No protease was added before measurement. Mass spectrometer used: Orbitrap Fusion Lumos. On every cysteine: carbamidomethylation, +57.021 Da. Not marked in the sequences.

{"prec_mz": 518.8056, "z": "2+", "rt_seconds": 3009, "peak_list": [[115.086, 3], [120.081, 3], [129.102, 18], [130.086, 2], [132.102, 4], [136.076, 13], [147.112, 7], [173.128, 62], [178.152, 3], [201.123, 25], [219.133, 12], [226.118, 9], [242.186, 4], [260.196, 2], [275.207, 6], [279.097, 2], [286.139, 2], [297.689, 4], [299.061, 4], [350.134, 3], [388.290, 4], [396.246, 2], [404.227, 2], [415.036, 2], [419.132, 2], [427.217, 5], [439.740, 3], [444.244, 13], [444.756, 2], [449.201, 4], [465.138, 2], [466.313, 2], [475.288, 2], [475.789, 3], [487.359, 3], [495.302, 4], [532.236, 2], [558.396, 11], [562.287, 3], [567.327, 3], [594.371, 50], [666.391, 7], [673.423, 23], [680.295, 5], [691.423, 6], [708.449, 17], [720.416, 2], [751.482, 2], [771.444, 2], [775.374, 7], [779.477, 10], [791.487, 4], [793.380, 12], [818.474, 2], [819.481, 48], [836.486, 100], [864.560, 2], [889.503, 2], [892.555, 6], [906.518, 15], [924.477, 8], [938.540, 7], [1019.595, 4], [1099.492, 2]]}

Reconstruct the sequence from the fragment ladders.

The precursor appears at m/z 518.8056 with charge 2+; its neutral mass is 1035.597 Da.

For the y series, read from the C-terminus and start from water plus a proton (19.018):
y1 147.112: +128.094 = K
y2 275.207: +128.095 = K
y3 388.290: +113.083 = L/I
y4 487.359: +99.069 = V
y5 558.396: +71.037 = A
y6 673.423: +115.027 = D
y7 836.486: +163.063 = Y
The whole peptide (MH+) lies 200.12 above the last y ion, matching possibly L/I + S, or T + V

These singly charged ions give only part of the sequence: [200.12]YDAVLKK. Any L could be I.

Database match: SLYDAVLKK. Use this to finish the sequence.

SL accounts for the 200.12 gap (calc. 200.116).
The peptide's calculated mass is 1035.596 Da.

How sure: 99%
Fragment annotation:
y1-H2O	129.10
y1-NH3	130.09
immonium Y	136.08
y1	147.11
a2	173.13
b2	201.12
internal LK	242.19
y2	275.21
internal YD	279.10
internal DAV	286.14
internal YDA	350.13
y3	388.29
internal YDAV	449.20
y8++	475.29
y4	487.36
b5-H2O	532.24
y5	558.40
y6	673.42
y7-H2O	818.47
y7	836.49